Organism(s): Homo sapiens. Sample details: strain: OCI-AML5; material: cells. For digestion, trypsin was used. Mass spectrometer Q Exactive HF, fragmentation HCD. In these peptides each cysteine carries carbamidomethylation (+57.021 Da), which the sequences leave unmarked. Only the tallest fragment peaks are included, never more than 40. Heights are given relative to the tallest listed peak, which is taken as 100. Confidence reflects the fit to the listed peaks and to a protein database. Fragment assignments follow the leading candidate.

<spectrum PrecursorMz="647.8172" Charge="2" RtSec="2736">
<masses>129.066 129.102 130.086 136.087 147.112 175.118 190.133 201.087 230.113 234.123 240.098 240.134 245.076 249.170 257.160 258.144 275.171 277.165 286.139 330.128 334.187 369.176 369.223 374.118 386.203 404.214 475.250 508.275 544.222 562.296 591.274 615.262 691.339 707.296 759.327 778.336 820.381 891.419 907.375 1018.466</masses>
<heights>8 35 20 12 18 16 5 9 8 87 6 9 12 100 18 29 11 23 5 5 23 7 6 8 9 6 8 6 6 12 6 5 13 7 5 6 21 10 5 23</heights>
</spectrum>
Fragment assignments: y1-H2O at 129.102 | y1-NH3 at 130.086 | y1 at 147.112 | internal EA at 201.087 | internal DE at 245.076 | a2 at 249.170 | y2-H2O at 257.160 | y2-NH3 at 258.144 | y2 at 275.171 | b2 at 277.165 | internal GLD at 286.139 | internal EEA at 330.128 | b3 at 334.187 | internal DEE at 374.118 | y3-H2O at 386.203 | y3 at 404.214 | y4 at 475.250 | b5 at 562.296 | b6 at 691.339 | b7 at 820.381 | b8 at 891.419 | y9 at 1018.466
Possible peptides:
* (+26)-LHGLDEEAEQK (prob. 80%)
* something unlisted (prob. 20%)